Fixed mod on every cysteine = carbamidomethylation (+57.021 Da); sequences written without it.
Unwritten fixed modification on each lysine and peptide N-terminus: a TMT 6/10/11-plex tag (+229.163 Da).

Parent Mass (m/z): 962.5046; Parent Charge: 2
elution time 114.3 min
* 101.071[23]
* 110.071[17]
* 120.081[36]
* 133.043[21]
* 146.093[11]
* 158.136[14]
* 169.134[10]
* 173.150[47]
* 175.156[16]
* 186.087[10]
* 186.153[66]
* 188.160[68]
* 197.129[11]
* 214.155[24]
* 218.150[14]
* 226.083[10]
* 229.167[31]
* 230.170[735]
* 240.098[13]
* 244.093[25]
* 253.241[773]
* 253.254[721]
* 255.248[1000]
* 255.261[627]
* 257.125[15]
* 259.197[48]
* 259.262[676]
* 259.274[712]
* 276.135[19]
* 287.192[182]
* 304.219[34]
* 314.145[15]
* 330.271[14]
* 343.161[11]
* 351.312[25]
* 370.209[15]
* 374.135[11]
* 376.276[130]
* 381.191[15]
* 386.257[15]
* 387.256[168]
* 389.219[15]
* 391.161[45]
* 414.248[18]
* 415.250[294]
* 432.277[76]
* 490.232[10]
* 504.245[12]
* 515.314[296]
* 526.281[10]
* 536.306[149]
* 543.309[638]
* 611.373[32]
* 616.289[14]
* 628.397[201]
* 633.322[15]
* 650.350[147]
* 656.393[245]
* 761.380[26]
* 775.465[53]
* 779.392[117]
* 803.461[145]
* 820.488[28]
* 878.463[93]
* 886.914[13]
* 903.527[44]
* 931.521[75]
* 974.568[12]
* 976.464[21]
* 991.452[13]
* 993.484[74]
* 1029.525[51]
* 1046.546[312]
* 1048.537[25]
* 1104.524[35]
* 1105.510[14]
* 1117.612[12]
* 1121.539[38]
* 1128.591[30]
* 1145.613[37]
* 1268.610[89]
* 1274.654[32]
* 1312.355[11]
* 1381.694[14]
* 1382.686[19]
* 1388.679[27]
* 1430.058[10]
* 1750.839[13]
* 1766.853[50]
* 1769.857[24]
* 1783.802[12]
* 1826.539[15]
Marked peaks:
y1 376.276
y2 536.306
y3 650.350
y4 779.392
y5 878.463
y6 993.484
y7 1121.539
y8 1268.610
y9 1381.694
b1 287.192
b2 415.250
b3 543.309
b4 656.393
b5 803.461
b6 931.521
b7 1046.546
b8 1145.613
b9 1274.654
y3-NH3 633.322
y4-H2O 761.380
y6-NH3 976.464
y7-NH3 1104.524
b3-NH3 526.281
b7-NH3 1029.525
b8-NH3 1128.591
a1 259.197
a2 387.256
a3 515.314
a4 628.397
a5 775.465
a6 903.527
int QDV 343.161
int QQI 370.209
int QIF 389.219
int FQD 391.161
int FQDV 490.232
int IFQD 504.245
imm Q 101.071
imm F 120.081
imm C(cam) 133.043
tag ion 230.170
y9 isotope 1382.686
Call: GQQIFQDVENCK - 0.99
Calculated monoisotopic mass: 1922.9926 Da
Share of listed intensity explained: 46%
Bond coverage: 11 of 11
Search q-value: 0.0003
Species: Mytilus galloprovincialis
Precursor neutral mass: 1922.995 Da
Order not shown by the fragments: none

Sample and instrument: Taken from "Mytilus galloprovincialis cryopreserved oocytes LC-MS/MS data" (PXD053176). The sample was taken from Mytilus galloprovincialis. Recorded for this sample: material: oocytes; multiplexed conditions: seawater control, DMSO 1.5 M, ethylene glycol 1.5 M, each cryoprotectant with flash freezing or monitored slow freezing; fraction: 4. Digestion was done with trypsin. Spectra were acquired on LTQ Orbitrap Elite.